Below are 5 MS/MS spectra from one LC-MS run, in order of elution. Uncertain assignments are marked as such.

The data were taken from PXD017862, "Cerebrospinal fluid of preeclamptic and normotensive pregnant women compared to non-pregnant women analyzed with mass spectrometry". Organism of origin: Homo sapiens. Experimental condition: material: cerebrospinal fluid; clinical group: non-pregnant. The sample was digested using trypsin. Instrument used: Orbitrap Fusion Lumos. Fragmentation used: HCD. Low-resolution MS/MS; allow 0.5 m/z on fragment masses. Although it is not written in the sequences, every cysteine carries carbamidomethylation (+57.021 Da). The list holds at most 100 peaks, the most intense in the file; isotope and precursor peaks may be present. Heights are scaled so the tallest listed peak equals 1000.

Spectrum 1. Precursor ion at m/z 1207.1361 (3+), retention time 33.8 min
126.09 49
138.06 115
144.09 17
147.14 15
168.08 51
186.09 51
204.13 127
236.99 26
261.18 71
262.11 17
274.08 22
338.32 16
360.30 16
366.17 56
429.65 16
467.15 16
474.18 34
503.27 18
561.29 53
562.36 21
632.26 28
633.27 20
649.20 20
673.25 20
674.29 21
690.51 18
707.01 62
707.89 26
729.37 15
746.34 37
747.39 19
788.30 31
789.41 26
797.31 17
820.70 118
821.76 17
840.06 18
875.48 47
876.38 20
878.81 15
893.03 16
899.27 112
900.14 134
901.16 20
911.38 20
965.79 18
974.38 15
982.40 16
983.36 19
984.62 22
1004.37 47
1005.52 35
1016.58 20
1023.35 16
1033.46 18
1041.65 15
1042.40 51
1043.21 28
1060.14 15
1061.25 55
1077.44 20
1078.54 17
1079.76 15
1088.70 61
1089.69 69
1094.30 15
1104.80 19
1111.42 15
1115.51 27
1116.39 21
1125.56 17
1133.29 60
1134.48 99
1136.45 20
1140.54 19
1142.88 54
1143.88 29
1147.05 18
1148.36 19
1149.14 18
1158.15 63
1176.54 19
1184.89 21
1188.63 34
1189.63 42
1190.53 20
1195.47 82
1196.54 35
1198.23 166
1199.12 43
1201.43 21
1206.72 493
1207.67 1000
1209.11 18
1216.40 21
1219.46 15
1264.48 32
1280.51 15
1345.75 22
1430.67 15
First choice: M(ox)QEDEFDQGNQEQEDNSNAEMEEENASNVNK selected as M+1 (0.30) / M(ox)QEDEFDQ(deam)GNQEQEDNSNAEMEEENASNVNK (0.15) / M(ox)QEDEFDQGNQEQ(deam)EDNSNAEMEEENASNVNK (0.10) / M(ox)QEDEFDQGNQ(deam)EQEDNSNAEMEEENASNVNK (0.10)
Peak annotations, assuming the first: 147.14 [y1], 261.18 [y2], 360.30 [y3], 474.18 [y4], 561.29 [y5], 562.36 [y5 isotope], 632.26 [y6], 649.20 [b5], 746.34 [y7], 747.39 [y7 isotope], 875.48 [y8], 876.38 [y8 isotope], 1004.37 [y9], 1005.52 [y9 isotope], 1115.51 [y10-H2O], 1133.29 [y10], 1264.48 [y11]

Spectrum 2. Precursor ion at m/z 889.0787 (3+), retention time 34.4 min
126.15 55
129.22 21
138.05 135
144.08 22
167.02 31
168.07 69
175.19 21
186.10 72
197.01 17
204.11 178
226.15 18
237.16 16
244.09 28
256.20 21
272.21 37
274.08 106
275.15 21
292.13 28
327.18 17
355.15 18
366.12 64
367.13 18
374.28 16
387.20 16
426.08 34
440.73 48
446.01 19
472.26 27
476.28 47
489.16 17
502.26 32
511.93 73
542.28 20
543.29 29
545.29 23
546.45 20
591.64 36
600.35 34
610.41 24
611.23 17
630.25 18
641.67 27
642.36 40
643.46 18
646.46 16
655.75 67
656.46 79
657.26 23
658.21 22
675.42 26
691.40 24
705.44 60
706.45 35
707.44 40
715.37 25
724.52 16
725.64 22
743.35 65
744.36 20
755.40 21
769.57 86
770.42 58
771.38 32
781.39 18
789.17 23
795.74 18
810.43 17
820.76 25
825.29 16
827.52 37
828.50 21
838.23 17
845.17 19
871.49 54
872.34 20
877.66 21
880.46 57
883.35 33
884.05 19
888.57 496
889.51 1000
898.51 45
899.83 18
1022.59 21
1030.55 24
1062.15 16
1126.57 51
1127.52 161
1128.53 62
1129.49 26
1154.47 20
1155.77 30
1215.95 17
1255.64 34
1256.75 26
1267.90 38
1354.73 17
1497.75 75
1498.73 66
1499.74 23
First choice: RDDDGALHAACQVQ(deam)PSATLDAAQ(deam)PR (0.40) / RDDDGALHAACQ(deam)VQPSATLDAAQ(deam)PR (0.40) / RDDDGALHAACQVQPSATLDAAQ(deam)PR selected as M+1 (0.15)
Peak annotations, assuming the first: 129.22 [a1], 175.19 [y1], 244.09 [a2], 387.20 [b3], 440.73 [b8++], 472.26 [y4], 476.28 [b9++], 502.26 [b4], 511.93 [b10++], 542.28 [b5-NH3], 543.29 [y5], 630.25 [b6], 655.75 [b12++], 705.44 [b13++], 743.35 [b7], 744.36 [b7 isotope], 769.57 [b14++], 880.46 [b8], 883.35 [parent-H2O+++], 1022.59 [b10], 1030.55 [y10], 1062.15 [b20++], 1127.52 [y11], 1128.53 [y11 isotope]

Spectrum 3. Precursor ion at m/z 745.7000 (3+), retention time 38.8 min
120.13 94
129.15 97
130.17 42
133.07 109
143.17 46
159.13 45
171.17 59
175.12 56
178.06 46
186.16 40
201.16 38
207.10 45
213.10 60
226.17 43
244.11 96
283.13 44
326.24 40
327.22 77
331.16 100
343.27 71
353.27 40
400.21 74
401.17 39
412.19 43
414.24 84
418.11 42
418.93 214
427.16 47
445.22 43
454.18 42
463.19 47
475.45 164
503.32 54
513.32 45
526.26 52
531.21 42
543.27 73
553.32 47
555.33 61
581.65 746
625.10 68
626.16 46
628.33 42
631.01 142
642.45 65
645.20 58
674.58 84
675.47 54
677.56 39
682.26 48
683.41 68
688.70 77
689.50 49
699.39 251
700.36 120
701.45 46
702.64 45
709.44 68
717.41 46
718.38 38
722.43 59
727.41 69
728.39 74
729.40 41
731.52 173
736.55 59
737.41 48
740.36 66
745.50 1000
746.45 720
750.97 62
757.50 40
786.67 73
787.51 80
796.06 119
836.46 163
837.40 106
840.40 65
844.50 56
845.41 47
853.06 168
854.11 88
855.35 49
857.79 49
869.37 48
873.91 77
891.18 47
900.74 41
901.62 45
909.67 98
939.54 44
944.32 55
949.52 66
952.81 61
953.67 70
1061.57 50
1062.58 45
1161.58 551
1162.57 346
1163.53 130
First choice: LGCSLNQ(deam)NSVPDIHGVEAPAR (0.70) / LGCSLNQN(deam)SVPDIHGVEAPAR (0.25)
Peak annotations, assuming the first: 143.17 [a2], 171.17 [b2], 175.12 [y1], 331.16 [b3], 343.27 [y3], 400.21 [b4-H2O], 414.24 [y4], 418.11 [b4], 418.93 [y8++], 475.45 [y9++], 503.32 [a5], 513.32 [b5-H2O], 526.26 [y5-NH3], 543.27 [y5], 581.65 [y11++], 628.33 [b6-NH3], 631.01 [y12++], 642.45 [y6], 674.58 [y13++], 699.39 [y7], 731.52 [y14++], 796.06 [y15++], 836.46 [y8], 837.40 [y8 isotope], 853.06 [y16++], 909.67 [y17++], 949.52 [y9], 1061.57 [y20++], 1161.58 [y11], 1162.57 [y11 isotope]

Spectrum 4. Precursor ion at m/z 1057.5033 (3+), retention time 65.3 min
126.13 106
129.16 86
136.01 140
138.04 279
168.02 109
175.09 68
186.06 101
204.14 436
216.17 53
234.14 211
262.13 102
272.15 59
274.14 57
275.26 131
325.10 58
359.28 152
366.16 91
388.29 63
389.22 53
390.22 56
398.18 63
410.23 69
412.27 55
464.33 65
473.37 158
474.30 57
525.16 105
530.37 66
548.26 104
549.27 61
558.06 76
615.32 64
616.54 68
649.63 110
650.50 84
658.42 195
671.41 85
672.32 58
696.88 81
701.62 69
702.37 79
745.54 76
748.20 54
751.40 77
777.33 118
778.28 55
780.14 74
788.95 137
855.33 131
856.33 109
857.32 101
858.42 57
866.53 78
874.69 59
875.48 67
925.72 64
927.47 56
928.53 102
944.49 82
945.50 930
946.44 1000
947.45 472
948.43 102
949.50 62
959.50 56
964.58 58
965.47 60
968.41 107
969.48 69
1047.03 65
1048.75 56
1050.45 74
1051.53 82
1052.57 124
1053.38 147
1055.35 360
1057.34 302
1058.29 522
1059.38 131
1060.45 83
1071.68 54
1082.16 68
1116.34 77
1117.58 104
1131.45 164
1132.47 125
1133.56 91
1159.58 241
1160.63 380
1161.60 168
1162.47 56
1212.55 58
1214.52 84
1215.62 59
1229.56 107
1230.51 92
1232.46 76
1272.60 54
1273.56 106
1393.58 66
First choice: NFPPSQDASGDLYTTSSQ(deam)LTLPATQCLAGK selected as M+1 (0.85)
Peak annotations: 129.16 [y1-H2O], 136.01 [Imm-Y], 138.04 [y3++], 186.06 [y2-H2O], 204.14 [y2], 234.14 [a2], 262.13 [b2], 275.26 [y3], 359.28 [b3], 388.29 [y4], 473.37 [y9++], 525.16 [b5-H2O], 548.26 [y5], 658.42 [y6-H2O], 671.41 [b6], 777.33 [y7], 778.28 [y7 isotope], 928.53 [y9-NH3], 944.49 [b9], 945.50 [y9], 1051.53 [parent-H2O+++], 1116.34 [b11], 1159.58 [y11], 1212.55 [b12-NH3], 1229.56 [b12], 1230.51 [b12 isotope], 1272.60 [y12]

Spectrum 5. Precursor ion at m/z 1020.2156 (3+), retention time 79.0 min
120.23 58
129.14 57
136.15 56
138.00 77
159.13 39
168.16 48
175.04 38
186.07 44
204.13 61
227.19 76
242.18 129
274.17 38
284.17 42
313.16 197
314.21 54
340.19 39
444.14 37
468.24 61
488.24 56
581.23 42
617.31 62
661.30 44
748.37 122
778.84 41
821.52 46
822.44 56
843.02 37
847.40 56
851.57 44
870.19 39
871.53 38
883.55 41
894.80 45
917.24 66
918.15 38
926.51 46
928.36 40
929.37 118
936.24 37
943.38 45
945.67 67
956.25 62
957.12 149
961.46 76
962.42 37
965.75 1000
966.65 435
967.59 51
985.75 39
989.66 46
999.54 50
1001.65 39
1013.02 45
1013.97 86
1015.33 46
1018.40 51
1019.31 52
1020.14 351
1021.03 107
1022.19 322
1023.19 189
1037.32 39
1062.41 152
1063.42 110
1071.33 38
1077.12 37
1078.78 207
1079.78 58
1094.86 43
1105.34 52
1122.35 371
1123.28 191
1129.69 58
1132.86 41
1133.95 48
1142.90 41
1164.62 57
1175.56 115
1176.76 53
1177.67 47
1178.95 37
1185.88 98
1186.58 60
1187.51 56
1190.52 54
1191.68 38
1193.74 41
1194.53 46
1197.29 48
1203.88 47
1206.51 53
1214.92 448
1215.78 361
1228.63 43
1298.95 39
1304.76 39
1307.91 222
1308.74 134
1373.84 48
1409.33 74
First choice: LQAMWGQ(deam)SLLPPVSTSFTTGGLRIPFPR (0.55) / LQAMWGQSLLPPVSTSFTTGGLRIPFPR selected as M+1 (0.25)
Peak annotations, assuming the first: 120.23 [Imm-F], 159.13 [Imm-W], 175.04 [y1], 242.18 [b2], 313.16 [b3], 444.14 [b4], 917.24 [y17++], 965.75 [y18++], 1078.78 [y20++], 1122.35 [y21++], 1129.69 [b10], 1214.92 [y11], 1373.84 [y25++], 1409.33 [y26++]